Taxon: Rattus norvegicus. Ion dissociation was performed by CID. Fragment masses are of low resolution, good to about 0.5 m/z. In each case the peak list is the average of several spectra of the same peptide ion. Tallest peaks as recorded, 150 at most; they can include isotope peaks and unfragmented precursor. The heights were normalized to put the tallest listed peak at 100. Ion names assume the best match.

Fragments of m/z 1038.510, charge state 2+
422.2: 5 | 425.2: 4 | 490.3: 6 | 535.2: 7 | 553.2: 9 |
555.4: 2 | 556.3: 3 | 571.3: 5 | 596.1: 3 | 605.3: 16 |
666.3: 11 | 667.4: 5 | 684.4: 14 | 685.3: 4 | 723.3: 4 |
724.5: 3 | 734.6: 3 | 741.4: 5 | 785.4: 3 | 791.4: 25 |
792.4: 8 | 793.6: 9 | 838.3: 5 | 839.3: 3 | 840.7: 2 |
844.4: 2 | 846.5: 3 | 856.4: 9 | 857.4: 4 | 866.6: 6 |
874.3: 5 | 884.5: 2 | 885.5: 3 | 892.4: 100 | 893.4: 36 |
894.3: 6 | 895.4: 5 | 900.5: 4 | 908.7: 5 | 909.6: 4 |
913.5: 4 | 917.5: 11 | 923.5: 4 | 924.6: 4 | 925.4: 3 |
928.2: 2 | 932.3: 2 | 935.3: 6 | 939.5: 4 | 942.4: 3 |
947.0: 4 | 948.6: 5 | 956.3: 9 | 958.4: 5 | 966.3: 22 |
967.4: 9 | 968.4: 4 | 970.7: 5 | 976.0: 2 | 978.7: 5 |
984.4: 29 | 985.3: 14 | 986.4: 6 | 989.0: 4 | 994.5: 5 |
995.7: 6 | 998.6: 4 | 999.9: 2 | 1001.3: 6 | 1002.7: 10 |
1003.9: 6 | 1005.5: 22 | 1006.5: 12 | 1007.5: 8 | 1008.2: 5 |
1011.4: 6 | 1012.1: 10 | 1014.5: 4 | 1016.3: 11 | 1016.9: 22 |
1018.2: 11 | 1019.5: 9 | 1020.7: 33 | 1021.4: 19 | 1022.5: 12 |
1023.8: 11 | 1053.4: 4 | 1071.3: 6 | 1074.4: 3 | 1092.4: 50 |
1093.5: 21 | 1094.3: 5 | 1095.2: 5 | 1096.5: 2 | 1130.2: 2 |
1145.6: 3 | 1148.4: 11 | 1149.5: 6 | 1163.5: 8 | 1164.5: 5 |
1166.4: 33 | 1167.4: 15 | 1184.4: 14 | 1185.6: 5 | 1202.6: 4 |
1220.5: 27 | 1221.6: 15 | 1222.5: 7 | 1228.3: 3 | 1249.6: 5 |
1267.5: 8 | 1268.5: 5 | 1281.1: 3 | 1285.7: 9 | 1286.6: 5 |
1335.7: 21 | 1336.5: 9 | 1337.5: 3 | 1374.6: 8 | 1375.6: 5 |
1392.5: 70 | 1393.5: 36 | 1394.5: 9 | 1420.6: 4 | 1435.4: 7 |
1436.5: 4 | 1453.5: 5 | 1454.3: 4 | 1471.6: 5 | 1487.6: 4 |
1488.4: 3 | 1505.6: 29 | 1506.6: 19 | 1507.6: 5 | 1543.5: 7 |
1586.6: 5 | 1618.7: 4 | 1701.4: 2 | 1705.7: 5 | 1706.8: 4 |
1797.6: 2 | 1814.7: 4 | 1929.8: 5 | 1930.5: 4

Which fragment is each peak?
{"892.4": "y7", "1392.5": "y13", "1092.4": "y9", "1393.5": "y13 isotope", "893.4": "y7 isotope", "1166.4": "b12-H2O", "984.4": "b10", "1505.6": "y14", "1220.5": "y11", "791.4": "y6", "1005.5": "y8", "1093.5": "y9 isotope", "1335.7": "y12", "1506.6": "y14 isotope", "605.3": "y5", "1167.4": "b12-H2O isotope", "1221.6": "y11 isotope", "985.3": "b10 isotope", "684.4": "b6", "1184.4": "b12", "1006.5": "y8 isotope", "666.3": "b6-H2O", "917.5": "y17++", "553.2": "b5-H2O", "1336.5": "y12 isotope", "856.4": "b8", "1285.7": "b13", "792.4": "y6 isotope", "1374.6": "y13-H2O", "1163.5": "y10", "490.3": "y4", "1185.6": "b12 isotope", "1705.7": "y16", "1164.5": "y10 isotope", "838.3": "b8-H2O", "1471.6": "b14", "1586.6": "b15", "571.3": "b5", "1286.6": "b13 isotope", "741.4": "b7", "1706.8": "y16 isotope", "1487.6": "y14-H2O", "1202.6": "y11-H2O", "723.3": "b7-H2O", "857.4": "b8 isotope", "913.5": "b9", "1053.4": "b11-H2O", "1814.7": "b17", "1618.7": "y15", "685.3": "b6 isotope", "1488.4": "y14-H2O isotope", "1074.4": "y9-H2O", "1145.6": "y10-H2O"}

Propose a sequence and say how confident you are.
* EIQSLLGDGASITWDDLDK: confident, 99%

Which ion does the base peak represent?
At m/z 892.4: y7, corresponding to the last 7 residues (TWDDLDK), charge 1+.

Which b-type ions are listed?
b5, b6, b7, b8, b9, b10, b12, b13, b14, b15 and b17.

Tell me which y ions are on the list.
y4, y5, y6, y7, y8, y9, y10, y11, y12, y13, y14, y15, y16 and y17.